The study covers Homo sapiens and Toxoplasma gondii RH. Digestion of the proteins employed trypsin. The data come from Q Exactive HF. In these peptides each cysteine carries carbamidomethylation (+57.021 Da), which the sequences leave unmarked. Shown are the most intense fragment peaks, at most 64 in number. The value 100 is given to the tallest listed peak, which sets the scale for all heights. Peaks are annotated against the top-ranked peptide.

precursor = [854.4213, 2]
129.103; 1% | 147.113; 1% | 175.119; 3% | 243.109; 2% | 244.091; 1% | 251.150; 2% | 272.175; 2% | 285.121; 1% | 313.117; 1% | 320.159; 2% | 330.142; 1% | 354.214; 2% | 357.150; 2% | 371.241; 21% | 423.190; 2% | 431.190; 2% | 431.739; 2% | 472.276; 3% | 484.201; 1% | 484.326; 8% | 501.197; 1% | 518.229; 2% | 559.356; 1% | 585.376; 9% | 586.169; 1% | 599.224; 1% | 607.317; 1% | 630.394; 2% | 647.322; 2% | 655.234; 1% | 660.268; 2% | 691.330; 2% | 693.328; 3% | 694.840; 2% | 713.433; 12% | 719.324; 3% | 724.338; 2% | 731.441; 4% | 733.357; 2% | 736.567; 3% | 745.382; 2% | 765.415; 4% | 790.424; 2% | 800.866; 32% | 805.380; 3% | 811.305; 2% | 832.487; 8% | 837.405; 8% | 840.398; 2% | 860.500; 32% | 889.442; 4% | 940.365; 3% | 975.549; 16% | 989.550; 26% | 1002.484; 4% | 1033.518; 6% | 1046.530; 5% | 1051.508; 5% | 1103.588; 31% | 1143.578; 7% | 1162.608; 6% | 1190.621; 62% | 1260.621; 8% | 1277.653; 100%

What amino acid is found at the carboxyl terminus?
R = arginine.

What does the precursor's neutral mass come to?
It is 1706.828 Da, since (m/z − 1.00728) × 2 gives that value.

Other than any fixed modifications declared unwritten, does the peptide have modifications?
Nope.

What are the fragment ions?
y(1): 175.12
y(3): 371.24
y(4): 484.33
y(5): 585.38
y(6): 713.43
y(7): 860.50
y(8): 989.55
y(9): 1103.59
y(10): 1190.62
y(11): 1277.65
b(4): 431.19
y(3)-NH3: 354.21
y(11)-NH3: 1260.62
y(12)-NH3(2+): 694.84
b(3)-H2O: 285.12
b(5)-NH3: 501.20
int(NQ): 243.11
int(NE): 244.09
int(SNQ): 330.14

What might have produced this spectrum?
- TSNQSSNEFQTLPVR [99%]

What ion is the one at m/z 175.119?
The identity of the m/z 175.119 peak is y(1): the last residue (R), charge 1+.

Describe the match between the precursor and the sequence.
The expected m/z is 854.4185, making the error +3.3 ppm.